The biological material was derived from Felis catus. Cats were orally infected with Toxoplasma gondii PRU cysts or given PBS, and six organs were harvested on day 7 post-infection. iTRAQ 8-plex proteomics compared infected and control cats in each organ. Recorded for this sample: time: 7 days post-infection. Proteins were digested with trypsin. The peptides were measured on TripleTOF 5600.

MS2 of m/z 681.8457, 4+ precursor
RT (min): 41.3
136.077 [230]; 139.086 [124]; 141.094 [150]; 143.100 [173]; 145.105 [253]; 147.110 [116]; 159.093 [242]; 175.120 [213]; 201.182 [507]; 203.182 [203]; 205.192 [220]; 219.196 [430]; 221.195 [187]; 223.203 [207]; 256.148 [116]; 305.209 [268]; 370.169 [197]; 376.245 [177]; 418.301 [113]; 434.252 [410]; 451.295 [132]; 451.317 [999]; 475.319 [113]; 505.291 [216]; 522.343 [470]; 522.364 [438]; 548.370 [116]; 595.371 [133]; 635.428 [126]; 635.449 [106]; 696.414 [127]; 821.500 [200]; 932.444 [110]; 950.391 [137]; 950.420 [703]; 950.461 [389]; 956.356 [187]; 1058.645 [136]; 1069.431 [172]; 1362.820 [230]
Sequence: (itraq8)-EATNDDPWGPSGQLMGEIAK(itraq8), 0.90
Modified residues: an iTRAQ 8-plex tag on the N-terminus and an iTRAQ 8-plex tag on K20
Chemical formula: C104[13C]14H186N30[15N]2O39S
Bonds covered: 7 of 19
Source protein: ENTH domain-containing protein (CLINT1, A0ABI7WVI9)
Residues: 30-49
Identified fragments: 451.317: y1, 522.364: y2, 635.449: y3, 821.500: y5, 434.252: b1, 505.291: b2, 950.420: b6, 932.444: b6-H2O, 370.169: int(PSGQ), 159.093: W immonium, 305.209: tag ion